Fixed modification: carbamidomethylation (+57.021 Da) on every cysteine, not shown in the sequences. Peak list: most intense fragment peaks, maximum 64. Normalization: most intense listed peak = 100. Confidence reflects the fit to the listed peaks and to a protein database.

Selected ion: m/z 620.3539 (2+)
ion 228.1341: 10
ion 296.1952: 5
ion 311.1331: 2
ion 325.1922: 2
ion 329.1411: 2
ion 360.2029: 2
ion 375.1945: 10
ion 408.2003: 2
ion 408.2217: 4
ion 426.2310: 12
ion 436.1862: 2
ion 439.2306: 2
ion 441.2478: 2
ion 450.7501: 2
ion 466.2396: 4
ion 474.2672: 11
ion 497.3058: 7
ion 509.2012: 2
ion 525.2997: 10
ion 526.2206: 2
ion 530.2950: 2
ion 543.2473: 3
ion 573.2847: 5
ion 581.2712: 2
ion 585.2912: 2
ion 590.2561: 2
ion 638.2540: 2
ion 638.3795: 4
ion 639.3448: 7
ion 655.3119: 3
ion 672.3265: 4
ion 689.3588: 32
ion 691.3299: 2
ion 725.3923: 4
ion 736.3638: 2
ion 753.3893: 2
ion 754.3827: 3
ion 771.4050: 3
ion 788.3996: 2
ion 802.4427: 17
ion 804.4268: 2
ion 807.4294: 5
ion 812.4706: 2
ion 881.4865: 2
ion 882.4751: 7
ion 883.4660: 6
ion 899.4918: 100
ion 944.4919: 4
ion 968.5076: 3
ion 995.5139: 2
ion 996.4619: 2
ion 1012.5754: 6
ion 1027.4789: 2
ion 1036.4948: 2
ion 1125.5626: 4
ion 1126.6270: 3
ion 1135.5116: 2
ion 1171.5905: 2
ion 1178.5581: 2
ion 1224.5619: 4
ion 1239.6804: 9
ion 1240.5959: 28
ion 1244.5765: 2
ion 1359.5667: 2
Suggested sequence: LNIPISQVNNK
Confidence in the match: confident
Other possibilities: none close
Modified residues: none
Theoretical neutral mass: 1238.6983 Da
Protein match: Sodium/potassium-transporting ATPase subunit alpha-4 (Atp1a4, Q9WV27)
Organism: Mus musculus
Stretches of unproven order: N9-K11
Assigned peaks:
| m/z | ion |
|---|---|
| 899.4918 | y8 |
| 689.3588 | y6 |
| 802.4427 | y7 |
| 426.2310 | int. PISQ |
| 474.2672 | y4 |
| 525.2997 | int. PISQV |
| 375.1945 | y3 |
| 228.1341 | b2 |
| 639.3448 | int. PISQVN |
| 882.4751 | y8-NH3 |
| 1012.5754 | y9 |
| 672.3265 | y6-NH3 |
| 638.3795 | b6 |
| 1126.6270 | y10 |
| 441.2478 | y8-H2O 2+ |
| 585.2912 | y5-NH3 |
| 881.4865 | y8-H2O |

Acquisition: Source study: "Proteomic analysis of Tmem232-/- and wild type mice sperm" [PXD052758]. This one is from Mus musculus. Experimental condition: material: sperm from caudal epididymis; time: 8 weeks old; multiplexed genotypes: Tmem232 knockout and wild type. Protease for the digest: trypsin. Measurements were performed with timsTOF Pro as the instrument. The software merged each recognised isotope cluster into one peak at charge 1.